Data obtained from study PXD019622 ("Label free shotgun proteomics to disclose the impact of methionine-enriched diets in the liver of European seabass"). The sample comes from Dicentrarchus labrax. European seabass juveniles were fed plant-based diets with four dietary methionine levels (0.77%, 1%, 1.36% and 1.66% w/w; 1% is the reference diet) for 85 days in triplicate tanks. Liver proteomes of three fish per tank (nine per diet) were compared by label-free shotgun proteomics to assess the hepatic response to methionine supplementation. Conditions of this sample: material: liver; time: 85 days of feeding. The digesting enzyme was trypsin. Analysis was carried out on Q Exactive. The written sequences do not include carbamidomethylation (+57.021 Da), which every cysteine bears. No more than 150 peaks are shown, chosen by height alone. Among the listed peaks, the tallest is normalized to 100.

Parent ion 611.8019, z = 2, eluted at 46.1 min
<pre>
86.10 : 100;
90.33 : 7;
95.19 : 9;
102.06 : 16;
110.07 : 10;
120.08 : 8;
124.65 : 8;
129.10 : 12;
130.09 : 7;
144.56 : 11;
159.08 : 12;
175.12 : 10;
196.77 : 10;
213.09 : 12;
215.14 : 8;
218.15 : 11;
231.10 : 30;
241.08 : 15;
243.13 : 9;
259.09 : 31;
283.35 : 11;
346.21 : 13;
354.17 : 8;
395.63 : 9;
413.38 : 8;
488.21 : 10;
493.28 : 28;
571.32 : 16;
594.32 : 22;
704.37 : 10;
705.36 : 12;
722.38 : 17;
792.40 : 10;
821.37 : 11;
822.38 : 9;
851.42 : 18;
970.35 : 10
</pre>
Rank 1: EELEQTFQAK, high, 99%
Modified residues: none | Monoisotopic mass: 1221.5877 Da | Mass error: +1.2 ppm | Backbone bonds with an ion: 7 of 9 | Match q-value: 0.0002 | Taxon: Dicentrarchus labrax | Order not fixed by the main ion series: A9-K10
Matched peaks:
mz,ion
86.10,immonium L/I
259.09,b2+
231.10,a2+
493.28,y4+
594.32,y5+
851.42,y7+
722.38,y6+
102.06,a1+
241.08,b2-H2O+
346.21,y3+
129.10,y1-H2O+
705.36,y6-NH3+
218.15,y2+
704.37,y6-H2O+
243.13,EL internal
120.08,immonium F
215.14,EL-CO internal
354.17,b3-H2O+
130.09,y1-NH3+